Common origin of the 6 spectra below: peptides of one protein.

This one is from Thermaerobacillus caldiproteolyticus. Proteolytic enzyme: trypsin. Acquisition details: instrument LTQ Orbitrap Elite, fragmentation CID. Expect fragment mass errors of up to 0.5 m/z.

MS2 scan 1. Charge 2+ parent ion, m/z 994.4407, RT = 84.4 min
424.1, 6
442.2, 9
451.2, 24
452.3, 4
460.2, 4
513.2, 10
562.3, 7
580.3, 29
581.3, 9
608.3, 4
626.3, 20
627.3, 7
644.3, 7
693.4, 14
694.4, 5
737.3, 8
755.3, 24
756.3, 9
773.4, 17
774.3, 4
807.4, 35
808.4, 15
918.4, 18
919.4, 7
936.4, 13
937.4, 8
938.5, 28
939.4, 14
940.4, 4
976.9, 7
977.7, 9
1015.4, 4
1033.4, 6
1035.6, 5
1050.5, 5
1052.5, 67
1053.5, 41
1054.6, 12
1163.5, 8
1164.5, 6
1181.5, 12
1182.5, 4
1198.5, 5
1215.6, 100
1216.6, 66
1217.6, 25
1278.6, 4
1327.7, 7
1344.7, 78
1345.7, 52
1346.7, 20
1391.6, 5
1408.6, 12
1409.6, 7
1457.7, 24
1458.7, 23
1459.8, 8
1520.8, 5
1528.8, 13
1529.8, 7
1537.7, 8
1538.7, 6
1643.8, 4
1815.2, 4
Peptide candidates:
* AGTDDALEYNMNLEFER 0.99
Fragment matches: 442.2 is b5-H2O, 451.2 is y3, 452.3 is y3 isotope, 460.2 is b5, 513.2 is b6-H2O, 562.3 is y4-H2O, 580.3 is y4, 581.3 is y4 isotope, 608.3 is y9++, 626.3 is b7-H2O, 644.3 is b7, 693.4 is y5, 694.4 is y5 isotope, 755.3 is b8-H2O, 756.3 is b8-H2O isotope, 773.4 is b8, 774.3 is b8 isotope, 807.4 is y6, 808.4 is y6 isotope, 918.4 is b9-H2O, 919.4 is b9-H2O isotope, 936.4 is b9, 937.4 is b9 isotope, 938.5 is y7, 939.4 is y7 isotope, 1033.4 is b10-NH3, 1035.6 is y8-NH3, 1050.5 is b10, 1052.5 is y8, 1053.5 is y8 isotope, 1163.5 is b11-H2O, 1181.5 is b11, 1182.5 is b11 isotope, 1198.5 is y9-NH3, 1215.6 is y9, 1216.6 is y9 isotope, 1278.6 is b12-NH3, 1327.7 is y10-NH3, 1344.7 is y10, 1345.7 is y10 isotope, 1391.6 is b13-NH3, 1408.6 is b13, 1409.6 is b13 isotope, 1457.7 is y11, 1458.7 is y11 isotope, 1520.8 is b14-NH3, 1528.8 is y12, 1529.8 is y12 isotope, 1537.7 is b14, 1538.7 is b14 isotope, 1643.8 is y13

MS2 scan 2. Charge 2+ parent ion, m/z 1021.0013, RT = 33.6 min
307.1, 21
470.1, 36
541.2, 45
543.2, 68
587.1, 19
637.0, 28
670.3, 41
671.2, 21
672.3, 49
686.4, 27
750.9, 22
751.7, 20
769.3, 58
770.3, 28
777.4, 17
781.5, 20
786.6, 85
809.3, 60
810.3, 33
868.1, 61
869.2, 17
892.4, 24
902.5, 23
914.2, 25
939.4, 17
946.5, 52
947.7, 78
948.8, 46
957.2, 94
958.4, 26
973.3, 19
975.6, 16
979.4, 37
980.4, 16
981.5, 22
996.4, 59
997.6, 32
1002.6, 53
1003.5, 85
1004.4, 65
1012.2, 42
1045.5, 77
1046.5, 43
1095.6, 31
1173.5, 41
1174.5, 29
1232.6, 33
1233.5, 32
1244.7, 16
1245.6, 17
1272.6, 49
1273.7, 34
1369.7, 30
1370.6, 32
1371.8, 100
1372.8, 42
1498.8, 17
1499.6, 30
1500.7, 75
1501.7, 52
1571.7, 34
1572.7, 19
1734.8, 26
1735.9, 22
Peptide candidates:
* LTGRDEHHVQVVEAYC(+57.02)K 0.99
Fragment matches: 307.1 is y2, 470.1 is y3, 541.2 is y4, 543.2 is b5, 637.0 is b11++, 670.3 is y5, 671.2 is y5 isotope, 672.3 is b6, 686.4 is b12++, 750.9 is b13++, 769.3 is y6, 770.3 is y6 isotope, 809.3 is b7, 810.3 is b7 isotope, 868.1 is b15++, 914.2 is y15++, 946.5 is b8, 996.4 is y8, 997.6 is y8 isotope, 1012.2 is prec-H2O++, 1045.5 is b9, 1046.5 is b9 isotope, 1095.6 is y9, 1173.5 is b10, 1174.5 is b10 isotope, 1232.6 is y10, 1233.5 is y10 isotope, 1272.6 is b11, 1273.7 is b11 isotope, 1369.7 is y11, 1370.6 is y11 isotope, 1371.8 is b12, 1372.8 is b12 isotope, 1498.8 is y12, 1500.7 is b13, 1501.7 is b13 isotope, 1571.7 is b14, 1572.7 is b14 isotope, 1734.8 is b15, 1735.9 is b15 isotope

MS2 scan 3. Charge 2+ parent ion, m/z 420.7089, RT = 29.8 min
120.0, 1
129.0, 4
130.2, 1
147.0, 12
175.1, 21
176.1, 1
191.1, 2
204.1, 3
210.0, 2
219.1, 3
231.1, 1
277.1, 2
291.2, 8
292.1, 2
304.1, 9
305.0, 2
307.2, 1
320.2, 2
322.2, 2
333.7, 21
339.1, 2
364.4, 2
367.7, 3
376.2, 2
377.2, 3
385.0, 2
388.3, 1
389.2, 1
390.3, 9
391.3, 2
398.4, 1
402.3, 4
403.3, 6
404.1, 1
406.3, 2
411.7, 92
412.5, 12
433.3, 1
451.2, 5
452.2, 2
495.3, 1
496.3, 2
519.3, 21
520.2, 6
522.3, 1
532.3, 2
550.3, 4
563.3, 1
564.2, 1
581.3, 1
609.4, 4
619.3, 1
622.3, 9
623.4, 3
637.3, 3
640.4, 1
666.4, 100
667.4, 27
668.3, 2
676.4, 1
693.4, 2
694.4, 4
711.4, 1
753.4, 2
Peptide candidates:
* SSFEVSGK 0.99
Fragment matches: 147.0 is a2 or y1, 175.1 is b2, 204.1 is y2, 291.2 is y3, 304.1 is b3-H2O, 322.2 is b3, 333.7 is y6++, 377.2 is y7++, 390.3 is y4, 391.3 is y4 isotope, 411.7 is prec-H2O++, 451.2 is b4, 452.2 is b4 isotope, 519.3 is y5, 520.2 is y5 isotope, 550.3 is b5, 609.4 is a6, 637.3 is b6, 666.4 is y6, 667.4 is y6 isotope, 694.4 is b7, 753.4 is y7

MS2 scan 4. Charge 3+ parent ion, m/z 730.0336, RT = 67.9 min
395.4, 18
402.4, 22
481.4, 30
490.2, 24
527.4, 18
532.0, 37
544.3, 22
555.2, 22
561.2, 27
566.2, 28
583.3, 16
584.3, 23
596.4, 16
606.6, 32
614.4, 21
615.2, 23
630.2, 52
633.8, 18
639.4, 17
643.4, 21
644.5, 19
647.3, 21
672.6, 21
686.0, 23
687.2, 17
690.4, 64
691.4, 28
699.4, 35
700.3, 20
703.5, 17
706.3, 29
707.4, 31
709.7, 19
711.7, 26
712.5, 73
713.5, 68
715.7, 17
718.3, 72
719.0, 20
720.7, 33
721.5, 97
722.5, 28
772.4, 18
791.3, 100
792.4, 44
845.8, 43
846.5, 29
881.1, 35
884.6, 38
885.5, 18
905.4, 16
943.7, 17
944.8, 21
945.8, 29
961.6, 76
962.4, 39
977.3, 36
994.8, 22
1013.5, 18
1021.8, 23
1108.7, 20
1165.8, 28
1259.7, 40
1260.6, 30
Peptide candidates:
* EAVKAPQGNQGFGLTEADLDK 0.99
Fragment matches: 481.4 is b5-H2O or y9++, 490.2 is y4, 532.0 is b11-H2O++, 544.3 is y5-NH3, 555.2 is y10++, 561.2 is y5, 583.3 is y11++, 596.4 is b6, 614.4 is b12++, 647.3 is y12++, 690.4 is y6, 691.4 is y6 isotope, 699.4 is b14++, 791.3 is y7, 792.4 is y7 isotope, 845.8 is y16++, 881.1 is y17++, 961.6 is y9, 994.8 is y19++, 1021.8 is b20++, 1108.7 is y10, 1165.8 is y11

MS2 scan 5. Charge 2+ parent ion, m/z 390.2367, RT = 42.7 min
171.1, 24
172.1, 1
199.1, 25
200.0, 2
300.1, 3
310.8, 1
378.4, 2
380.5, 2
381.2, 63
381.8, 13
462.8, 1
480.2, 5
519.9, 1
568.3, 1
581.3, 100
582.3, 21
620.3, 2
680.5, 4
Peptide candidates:
* VVTGYLK 0.99
Fragment matches: 171.1 is a2, 199.1 is b2, 300.1 is b3, 381.2 is prec-H2O++, 480.2 is y4, 581.3 is y5, 582.3 is y5 isotope, 680.5 is y6

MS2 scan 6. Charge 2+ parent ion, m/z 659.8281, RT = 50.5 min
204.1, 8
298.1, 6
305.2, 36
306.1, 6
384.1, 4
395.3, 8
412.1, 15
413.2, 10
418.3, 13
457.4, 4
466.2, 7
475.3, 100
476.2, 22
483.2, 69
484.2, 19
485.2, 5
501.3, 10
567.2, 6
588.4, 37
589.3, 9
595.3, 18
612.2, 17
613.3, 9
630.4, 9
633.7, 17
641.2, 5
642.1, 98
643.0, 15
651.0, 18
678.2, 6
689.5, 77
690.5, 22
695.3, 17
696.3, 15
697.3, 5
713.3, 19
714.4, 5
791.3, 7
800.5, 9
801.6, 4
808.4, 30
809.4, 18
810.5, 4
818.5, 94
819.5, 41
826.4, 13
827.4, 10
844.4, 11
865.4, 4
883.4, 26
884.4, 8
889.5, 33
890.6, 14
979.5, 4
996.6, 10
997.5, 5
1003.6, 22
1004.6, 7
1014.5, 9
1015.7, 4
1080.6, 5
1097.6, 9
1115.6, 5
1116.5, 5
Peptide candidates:
* EGENAETLGLTGK 0.99
Fragment matches: 204.1 is y2, 298.1 is b3-H2O, 305.2 is y3, 412.1 is b4-H2O, 418.3 is y4, 457.4 is y5-H2O, 475.3 is y5, 476.2 is y5 isotope, 483.2 is b5-H2O, 501.3 is b5, 588.4 is y6, 589.3 is y6 isotope, 595.3 is y12++, 612.2 is b6-H2O, 630.4 is b6, 651.0 is prec-H2O++, 689.5 is y7, 690.5 is y7 isotope, 713.3 is b7-H2O, 800.5 is y8-H2O, 801.6 is y8-H2O isotope, 818.5 is y8, 819.5 is y8 isotope, 826.4 is b8-H2O, 844.4 is b8, 883.4 is b9-H2O, 884.4 is b9-H2O isotope, 889.5 is y9, 890.6 is y9 isotope, 1003.6 is y10, 1004.6 is y10 isotope, 1014.5 is b10, 1015.7 is b10 isotope, 1097.6 is b11-H2O

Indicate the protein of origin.
Aconitate hydratase (HNR31_003237, A0A7V9Z9G2).

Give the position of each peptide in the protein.
SSFEVSGK (11-18), AGTDDALEYNMNLEFER (137-153), LTGRDEHHVQVVEAYCK (331-347), EAVKAPQGNQGFGLTEADLDK (398-418), VVTGYLK (484-490), EGENAETLGLTGK (828-840).

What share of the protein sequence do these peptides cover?
9%, that is 83 of 903 residues.